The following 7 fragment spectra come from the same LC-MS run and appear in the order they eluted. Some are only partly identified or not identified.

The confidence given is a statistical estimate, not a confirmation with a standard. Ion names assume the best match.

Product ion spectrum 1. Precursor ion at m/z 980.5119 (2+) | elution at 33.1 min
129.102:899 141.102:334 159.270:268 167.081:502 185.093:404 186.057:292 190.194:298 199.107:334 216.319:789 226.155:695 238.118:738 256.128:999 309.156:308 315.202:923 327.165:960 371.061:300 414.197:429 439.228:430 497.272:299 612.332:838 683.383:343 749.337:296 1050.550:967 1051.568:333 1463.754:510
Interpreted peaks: 315.202 -> y3 +PKA, 612.332 -> y6 +PAE, 683.383 -> y7 +A, 1050.550 -> y12, 1463.754 -> y16, 497.272 -> b6, 238.118 -> int. APS-H2O, 256.128 -> int. APS, 327.165 -> int. APSA, 414.197 -> int. PTSQ, 439.228 -> int. PAGAAA
Ranking:
1. VAPSAAPTSQPAGAAAPAEPKA | 60%

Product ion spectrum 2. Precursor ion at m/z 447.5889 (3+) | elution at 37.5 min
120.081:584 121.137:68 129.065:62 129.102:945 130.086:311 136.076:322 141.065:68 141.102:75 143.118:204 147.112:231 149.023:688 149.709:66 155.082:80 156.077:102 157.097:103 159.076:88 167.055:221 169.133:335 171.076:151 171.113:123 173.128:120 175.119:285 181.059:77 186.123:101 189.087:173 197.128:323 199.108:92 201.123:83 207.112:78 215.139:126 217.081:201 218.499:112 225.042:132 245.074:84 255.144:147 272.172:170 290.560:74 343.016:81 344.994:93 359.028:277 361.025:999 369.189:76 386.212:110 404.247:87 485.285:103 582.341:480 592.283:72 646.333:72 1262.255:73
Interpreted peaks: 175.119 -> y1 +R, 272.172 -> y2 +P, 386.212 -> y3 +N, 485.285 -> y4 +V, 582.341 -> y5 +P, 646.333 -> b6, 255.144 -> y2-NH3, 369.189 -> y3-NH3
Ranking:
1. KIESTSIPVNPR | 90%
Elemental formula: C58H101N17O19 | Calculated monoisotopic mass: 1339.7460 Da | Precursor mass error: -0.8 ppm | Order not fixed by the main ion series: K1-S6

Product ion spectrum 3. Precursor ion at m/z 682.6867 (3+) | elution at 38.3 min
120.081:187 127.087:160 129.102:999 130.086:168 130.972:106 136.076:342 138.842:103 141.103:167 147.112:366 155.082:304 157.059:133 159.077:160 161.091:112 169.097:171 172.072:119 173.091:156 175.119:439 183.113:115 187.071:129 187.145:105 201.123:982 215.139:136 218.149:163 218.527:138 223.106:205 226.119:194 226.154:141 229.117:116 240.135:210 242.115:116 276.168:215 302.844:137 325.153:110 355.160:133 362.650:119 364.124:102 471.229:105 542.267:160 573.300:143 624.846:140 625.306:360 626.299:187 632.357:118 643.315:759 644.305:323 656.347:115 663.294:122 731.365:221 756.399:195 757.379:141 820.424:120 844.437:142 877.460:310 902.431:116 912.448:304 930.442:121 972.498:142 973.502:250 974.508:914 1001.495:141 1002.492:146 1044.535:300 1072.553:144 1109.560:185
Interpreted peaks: 147.112 -> y1 +K, 218.149 -> y2 +A, 877.460 -> y9, 974.508 -> y10 +P, 471.229 -> b4, 542.267 -> b5 +A, 643.315 -> b6 +T, 756.399 -> b7 +I, 930.442 -> b9 +SS, 1001.495 -> b10 +A, 130.086 -> y1-NH3, 201.123 -> y2-NH3, 844.437 -> y18-NH3²⁺, 325.153 -> b3-NH3, 625.306 -> b6-H2O, 912.448 -> b9-H2O, 129.102 -> a1, 973.502 -> a10, 141.103 -> int. AP-CO, 155.082 -> int. AT-H2O, 159.077 -> int. SA, 169.097 -> int. AP, 173.091 -> int. AT, 187.145 -> int. TI-CO, 215.139 -> int. TI, 240.135 -> int. AAP, 1002.492 -> b10 iso1
Ranking:
1. (fo)-KANEATISSAAPESTTAGLAK | 40%
2. K(fo)ANEATISSAAPESTTAGLAK | 15%

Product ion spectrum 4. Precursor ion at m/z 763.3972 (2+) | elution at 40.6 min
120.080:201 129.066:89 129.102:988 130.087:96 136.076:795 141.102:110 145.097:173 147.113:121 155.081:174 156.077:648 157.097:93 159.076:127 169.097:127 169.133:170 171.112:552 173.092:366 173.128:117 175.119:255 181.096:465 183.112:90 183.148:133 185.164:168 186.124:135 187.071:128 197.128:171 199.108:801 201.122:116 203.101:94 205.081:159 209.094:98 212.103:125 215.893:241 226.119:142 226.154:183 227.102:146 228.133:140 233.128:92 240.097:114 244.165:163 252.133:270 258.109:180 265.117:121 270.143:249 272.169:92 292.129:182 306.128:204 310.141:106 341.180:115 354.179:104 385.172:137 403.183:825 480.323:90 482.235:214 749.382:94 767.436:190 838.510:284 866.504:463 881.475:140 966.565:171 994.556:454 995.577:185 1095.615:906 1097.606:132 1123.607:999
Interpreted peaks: 205.081 -> y2 +AD, 306.128 -> y3 +T, 403.183 -> y4 +P, 480.323 -> b4, 767.436 -> b7 +ETG, 866.504 -> b8 +V, 994.556 -> b9 +Q, 1123.607 -> b10 +E, 187.071 -> y2-H2O, 385.172 -> y4-H2O, 183.148 -> a2, 838.510 -> a8, 966.565 -> a9, 1095.615 -> a10, 252.133 -> int. PTA-H2O, 270.143 -> int. PTA
Ranking:
1. LPLRETGVQEPTAD | 99%
Elemental formula: C65H108N18O24 | Calculated monoisotopic mass: 1524.7784 Da | Precursor mass error: +1.0 ppm | Protein match: Tyrosine--tRNA ligase (NFIA_076570, A1DEC0) | Order not fixed by the main ion series: L1-R4, E5-G7, A13-D14

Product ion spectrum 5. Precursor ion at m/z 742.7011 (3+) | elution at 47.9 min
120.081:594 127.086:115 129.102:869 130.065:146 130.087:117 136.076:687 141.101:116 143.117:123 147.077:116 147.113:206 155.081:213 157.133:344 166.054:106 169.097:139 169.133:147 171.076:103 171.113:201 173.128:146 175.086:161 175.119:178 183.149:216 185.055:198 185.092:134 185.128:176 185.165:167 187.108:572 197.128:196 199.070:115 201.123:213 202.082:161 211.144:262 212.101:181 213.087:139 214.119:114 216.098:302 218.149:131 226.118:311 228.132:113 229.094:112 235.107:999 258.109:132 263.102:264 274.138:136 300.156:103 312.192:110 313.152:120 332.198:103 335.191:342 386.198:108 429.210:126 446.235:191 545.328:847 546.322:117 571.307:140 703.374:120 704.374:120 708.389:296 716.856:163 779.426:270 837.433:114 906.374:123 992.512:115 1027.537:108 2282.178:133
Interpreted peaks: 147.113 -> y1 +K, 335.191 -> y3 +TS, 545.328 -> y5 +PI, 708.389 -> y6 +Y, 779.426 -> y7 +A, 263.102 -> b2 +DF, 906.374 -> b7, 129.102 -> y1-H2O, 130.087 -> y1-NH3, 235.107 -> a2, 312.192 -> int. PIT, 120.081 -> imm F, 136.076 -> imm Y
Ranking:
1. DFEEQKEQLSNVAYPITSK | 90%
Elemental formula: C98H152N24O35 | Calculated monoisotopic mass: 2225.0852 Da | Precursor mass error: -1.7 ppm | Order not fixed by the main ion series: D1-F2, E3-E7, Q8-V12, P15-I16, T17-S18

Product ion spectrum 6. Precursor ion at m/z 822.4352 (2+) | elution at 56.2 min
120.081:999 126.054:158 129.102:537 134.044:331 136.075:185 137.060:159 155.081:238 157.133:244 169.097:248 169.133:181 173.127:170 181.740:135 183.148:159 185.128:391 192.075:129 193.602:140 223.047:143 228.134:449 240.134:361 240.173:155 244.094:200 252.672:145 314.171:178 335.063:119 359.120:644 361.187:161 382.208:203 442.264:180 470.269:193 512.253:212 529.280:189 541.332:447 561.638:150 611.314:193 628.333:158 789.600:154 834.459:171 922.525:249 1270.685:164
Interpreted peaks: 134.044 -> y1 +D, 185.128 -> b2 +IA, 314.171 -> b3 +E, 442.264 -> b4 +K, 541.332 -> b5 +V, 922.525 -> b9, 359.120 -> y3-H2O, 157.133 -> a2, 361.187 -> int. NFV, 382.208 -> int. PGLN, 120.081 -> imm F
Ranking:
1. IAEKVPGLNFVVQDD | 80%

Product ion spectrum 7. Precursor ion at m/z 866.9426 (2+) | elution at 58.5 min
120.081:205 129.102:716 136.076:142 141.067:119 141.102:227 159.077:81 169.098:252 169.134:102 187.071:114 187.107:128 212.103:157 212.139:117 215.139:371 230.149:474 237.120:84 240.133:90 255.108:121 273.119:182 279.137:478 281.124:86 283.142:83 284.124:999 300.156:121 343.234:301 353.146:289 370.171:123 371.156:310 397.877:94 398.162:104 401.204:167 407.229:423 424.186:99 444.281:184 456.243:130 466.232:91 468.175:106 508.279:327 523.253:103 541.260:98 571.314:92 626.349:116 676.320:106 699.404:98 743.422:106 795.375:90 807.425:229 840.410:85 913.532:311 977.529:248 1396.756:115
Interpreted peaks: 279.137 -> y2 +M(ox)L, 407.229 -> y3 +K, 508.279 -> y4 +T, 807.425 -> y7 +GEL, 977.529 -> y9 +GL, 159.077 -> b2 +AS, 273.119 -> b3 +N, 370.171 -> b4 +P, 215.139 -> y2-CH4SO, 343.234 -> y3-CH4SO, 444.281 -> y4-CH4SO, 913.532 -> y9-CH4SO, 1396.756 -> y14-CH4SO, 141.067 -> b2-H2O, 255.108 -> b3-H2O, 353.146 -> b4-NH3, 424.186 -> b5-NH3, 283.142 -> int. NPA, 284.124 -> int. PAD, 300.156 -> int. LGE, 371.156 -> int. PADS, 401.204 -> int. GELT, 541.260 -> int. PADSLG
Ranking:
1. ASNPADSLGLGELTKM(ox)L | 99%
Elemental formula: C73H125N19O27S | Calculated monoisotopic mass: 1731.8713 Da | Precursor mass error: -0.4 ppm | Protein match: Uncharacterized protein (NFIA_011830, A1D251) | Order not fixed by the main ion series: A1-S2, A5-L8, G9-L10, G11-L13, M16-L17

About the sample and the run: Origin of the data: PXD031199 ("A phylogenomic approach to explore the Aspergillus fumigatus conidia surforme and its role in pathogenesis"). Sample details: material: conidial surface peptides (trypsin shaving); medium: potato dextrose agar. Digestion: trypsin. Measured on Q Exactive HF.